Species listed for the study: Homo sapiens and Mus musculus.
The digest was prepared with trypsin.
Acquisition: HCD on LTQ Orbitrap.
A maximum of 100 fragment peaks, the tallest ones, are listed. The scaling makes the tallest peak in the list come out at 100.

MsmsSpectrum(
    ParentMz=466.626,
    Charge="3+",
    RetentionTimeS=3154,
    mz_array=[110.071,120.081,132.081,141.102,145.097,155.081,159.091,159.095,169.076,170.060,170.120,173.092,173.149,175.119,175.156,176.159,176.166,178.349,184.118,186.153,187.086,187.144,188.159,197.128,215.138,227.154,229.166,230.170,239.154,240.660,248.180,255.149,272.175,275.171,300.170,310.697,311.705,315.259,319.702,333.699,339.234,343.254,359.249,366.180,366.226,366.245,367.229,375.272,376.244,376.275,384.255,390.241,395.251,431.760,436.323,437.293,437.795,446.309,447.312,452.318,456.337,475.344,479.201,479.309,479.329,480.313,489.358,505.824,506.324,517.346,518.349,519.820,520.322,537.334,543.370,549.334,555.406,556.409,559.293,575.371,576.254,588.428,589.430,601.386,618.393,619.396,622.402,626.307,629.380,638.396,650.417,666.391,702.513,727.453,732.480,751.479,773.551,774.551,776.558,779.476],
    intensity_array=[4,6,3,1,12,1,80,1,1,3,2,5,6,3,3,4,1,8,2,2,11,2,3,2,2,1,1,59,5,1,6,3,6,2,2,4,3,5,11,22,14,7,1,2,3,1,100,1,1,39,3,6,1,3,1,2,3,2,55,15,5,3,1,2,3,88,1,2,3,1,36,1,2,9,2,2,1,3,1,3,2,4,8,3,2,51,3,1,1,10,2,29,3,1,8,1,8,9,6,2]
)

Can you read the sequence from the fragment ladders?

Converting the precursor at m/z 466.626 (3+) to neutral mass gives 1396.856 Da.

y ladder (C-terminus first), start = water + proton (19.018):
y1 376.275: +357.257 = K(+229.16)
y2 447.312: +71.037 = A
y3 518.349: +71.037 = A
y4 619.396: +101.047 = T
y5 732.480: +113.084 = L/I
End of the y ladder to MH+: 665.38 = an unresolved gap

The b series is read from the N-terminus and starts from a proton (1.007):
b1 367.229: +366.222 = H with the terminal +229.16
b2 480.313: +113.084 = L/I
b3 666.391: +186.078 = W
b4 779.476: +113.085 = L/I

Matched to [+229.1629]-HIWITAAK[+229.1629], 1396.860 Da calc. The mass differences alone cannot distinguish L from I.

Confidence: 99%
Ions assigned: 110.071 immonium H, 145.097 int. TA-CO, 155.081 int. TA-H2O, 159.091 immonium W, 173.092 int. TA, 184.118 b1++, 187.144 int. IT-CO, 197.128 int. IT-H2O, 215.138 int. IT, 230.170 tag ion, 240.660 b2++, 272.175 int. IW-CO, 300.170 int. IW, 333.699 b3++, 339.234 a1, 359.249 y1-NH3, 367.229 b1, 376.275 y1, 390.241 b4++, 431.760 b5-H2O++, 447.312 y2, 452.318 a2, 480.313 b2, 518.349 y3, 601.386 y4-H2O, 619.396 y4, 638.396 a3, 666.391 b3, 732.480 y5, 751.479 a4, 779.476 b4